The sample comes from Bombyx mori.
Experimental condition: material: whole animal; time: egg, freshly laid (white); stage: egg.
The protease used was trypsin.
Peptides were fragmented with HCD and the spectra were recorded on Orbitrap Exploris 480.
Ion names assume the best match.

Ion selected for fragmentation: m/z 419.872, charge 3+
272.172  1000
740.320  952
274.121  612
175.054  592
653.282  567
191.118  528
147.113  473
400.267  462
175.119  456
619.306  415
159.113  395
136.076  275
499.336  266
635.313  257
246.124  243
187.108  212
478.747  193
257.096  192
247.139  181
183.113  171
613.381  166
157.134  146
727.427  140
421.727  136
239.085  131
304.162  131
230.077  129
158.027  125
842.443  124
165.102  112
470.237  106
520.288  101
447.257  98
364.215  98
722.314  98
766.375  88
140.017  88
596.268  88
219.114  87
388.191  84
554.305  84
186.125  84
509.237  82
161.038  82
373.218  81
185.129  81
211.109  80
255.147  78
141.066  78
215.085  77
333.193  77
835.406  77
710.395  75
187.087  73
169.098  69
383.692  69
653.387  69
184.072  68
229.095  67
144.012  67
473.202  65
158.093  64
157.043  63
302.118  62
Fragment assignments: y1 +R 175.119; y2 +P 272.172; y3 +K 400.267; y4 +V 499.336; y5 +N 613.381; y6 +N 727.427; y6(2+) 364.215; y7 +D 842.443; y7(2+) 421.727; y8(2+) +N 478.747; b2 +(+42.01)-C(+57.02)V 302.118; y1-17 158.093; y2-17 255.147; y6-17 710.395; y8-17(2+) 470.237; a1 175.054; a2 274.121
Plausible peptides:
1. (+42.01)-C(+57.02)VNDNNVKPR: fairly high
Modifications: acetylation on the N-terminus and carbamidomethylation on C1
Formula: C50H84N18O18S
Intensity explained: 37%